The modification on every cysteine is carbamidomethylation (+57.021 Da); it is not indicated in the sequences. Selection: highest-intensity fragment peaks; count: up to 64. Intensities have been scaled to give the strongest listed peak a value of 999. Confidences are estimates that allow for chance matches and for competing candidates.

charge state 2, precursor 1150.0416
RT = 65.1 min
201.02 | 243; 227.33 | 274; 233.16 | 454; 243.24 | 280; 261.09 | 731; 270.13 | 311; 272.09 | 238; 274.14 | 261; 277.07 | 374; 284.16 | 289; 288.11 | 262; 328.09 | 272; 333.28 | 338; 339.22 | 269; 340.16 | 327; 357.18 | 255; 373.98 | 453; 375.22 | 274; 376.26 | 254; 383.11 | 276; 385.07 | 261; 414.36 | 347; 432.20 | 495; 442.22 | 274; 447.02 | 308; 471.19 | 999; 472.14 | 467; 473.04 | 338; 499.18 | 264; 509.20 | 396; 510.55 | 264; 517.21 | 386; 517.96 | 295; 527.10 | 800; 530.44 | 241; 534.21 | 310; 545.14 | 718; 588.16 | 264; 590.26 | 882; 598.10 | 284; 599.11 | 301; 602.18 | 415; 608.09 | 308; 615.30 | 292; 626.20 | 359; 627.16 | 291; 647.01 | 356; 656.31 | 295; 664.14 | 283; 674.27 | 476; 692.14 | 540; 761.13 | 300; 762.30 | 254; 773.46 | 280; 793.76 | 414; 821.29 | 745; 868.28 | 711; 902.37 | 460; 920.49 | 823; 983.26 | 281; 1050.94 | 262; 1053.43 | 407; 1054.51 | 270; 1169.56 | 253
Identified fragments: 274.14 = b3, 357.18 = b4-H2O, 432.20 = b5, 527.10 = b6-H2O, 545.14 = b6, 590.26 = y5, 664.14 = a7, 674.27 = b7-H2O, 692.14 = b7, 821.29 = b8, 868.28 = y7, 902.37 = b9-H2O, 920.49 = b9, 983.26 = y8, 1169.56 = y9
First choice: SGETGLFEVIPWDYDATWGR (confidence 99%)
Mods: none; Calculated mass: 2298.0593 Da; Explained intensity: 33%; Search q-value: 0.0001; Species: Bacillus subtilis; Order not shown by the fragments: S1-E3, T4-G5, I10-P11, Y14-D15, A16-R20

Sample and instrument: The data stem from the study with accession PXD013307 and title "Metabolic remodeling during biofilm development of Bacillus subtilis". The sample was taken from Bacillus subtilis subsp. subtilis NCIB 3610 = ATCC 6051 = DSM 10. Recorded for this sample: strain: NCIB 3610; material: pellicle biofilm cells; time: 32 h. Protease for the digest: trypsin. The experiment used HCD for fragmentation. MS2 resolution: low (0.5 m/z tolerance).